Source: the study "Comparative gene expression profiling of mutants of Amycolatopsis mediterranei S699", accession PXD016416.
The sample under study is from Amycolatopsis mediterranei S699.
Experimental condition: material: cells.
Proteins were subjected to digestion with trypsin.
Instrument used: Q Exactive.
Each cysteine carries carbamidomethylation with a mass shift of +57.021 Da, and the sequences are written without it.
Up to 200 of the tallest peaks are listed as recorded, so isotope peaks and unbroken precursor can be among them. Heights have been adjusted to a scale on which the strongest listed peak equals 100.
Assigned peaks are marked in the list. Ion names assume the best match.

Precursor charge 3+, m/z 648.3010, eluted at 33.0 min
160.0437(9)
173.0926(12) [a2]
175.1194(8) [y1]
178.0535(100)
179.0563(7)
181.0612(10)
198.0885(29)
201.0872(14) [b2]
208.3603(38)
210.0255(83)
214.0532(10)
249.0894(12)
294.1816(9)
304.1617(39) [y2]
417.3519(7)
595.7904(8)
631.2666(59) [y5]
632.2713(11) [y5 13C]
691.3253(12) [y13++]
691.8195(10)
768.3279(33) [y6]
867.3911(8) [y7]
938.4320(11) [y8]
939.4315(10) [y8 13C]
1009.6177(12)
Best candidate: AETM(ox)LGDTAVAVHPDDER
Probability correct: 90%
Alternatives: none
Modifications: oxidation on M4 | Matched intensity: 39% | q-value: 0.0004 | Source protein: Valine--tRNA ligase (valS, A0A9R0UC02) | Precursor neutral mass: 1941.881 Da | Residues the ladder does not order: A1-E2, T3-L5, G6-V10, P14-D16